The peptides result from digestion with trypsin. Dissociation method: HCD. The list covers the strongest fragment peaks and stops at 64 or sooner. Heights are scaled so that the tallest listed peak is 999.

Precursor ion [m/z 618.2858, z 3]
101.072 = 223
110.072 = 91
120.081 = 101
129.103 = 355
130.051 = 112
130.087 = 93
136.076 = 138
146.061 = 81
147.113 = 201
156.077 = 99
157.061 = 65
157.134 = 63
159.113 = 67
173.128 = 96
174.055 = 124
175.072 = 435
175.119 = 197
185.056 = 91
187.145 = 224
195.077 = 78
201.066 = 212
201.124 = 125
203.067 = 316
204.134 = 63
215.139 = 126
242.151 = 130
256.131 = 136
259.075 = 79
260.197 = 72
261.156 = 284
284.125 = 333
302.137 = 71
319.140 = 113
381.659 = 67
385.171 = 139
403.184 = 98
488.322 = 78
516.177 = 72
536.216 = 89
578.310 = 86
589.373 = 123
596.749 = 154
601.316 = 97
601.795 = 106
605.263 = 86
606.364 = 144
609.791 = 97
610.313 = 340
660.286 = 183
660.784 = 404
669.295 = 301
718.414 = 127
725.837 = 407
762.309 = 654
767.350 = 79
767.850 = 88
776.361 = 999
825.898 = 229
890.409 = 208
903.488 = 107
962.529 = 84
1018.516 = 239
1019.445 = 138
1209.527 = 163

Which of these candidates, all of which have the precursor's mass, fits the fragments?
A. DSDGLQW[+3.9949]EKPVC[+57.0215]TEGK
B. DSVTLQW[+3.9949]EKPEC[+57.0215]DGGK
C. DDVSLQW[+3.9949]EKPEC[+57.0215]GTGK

B = DSVTLQW[+3.9949]EKPEC[+57.0215]DGGK.

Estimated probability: 90%
Assignments:
147.113	y1
204.134	y2
261.156	y3
536.216	y5
762.309	y7
381.659	y7^2
890.409	y8
1019.445	y9
1209.527	y10
605.263	y10^2
669.295	y11^2
725.837	y12^2
776.361	y13^2
825.898	y14^2
203.067	b2
302.137	b3
403.184	b4
129.103	y1-18
130.087	y1-17
596.749	y10-17^2
660.286	y11-18^2
660.784	y11-17^2
767.350	y13-18^2
767.850	y13-17^2
185.056	b2-18
284.125	b3-18
385.171	b4-18
175.072	a2
173.128	int(VT-28)
187.145	int(TL-28)
201.124	int(VT)
215.139	int(TL)
242.151	int(LQ)
319.140	int(QW[+3.9949])
101.072	imm Q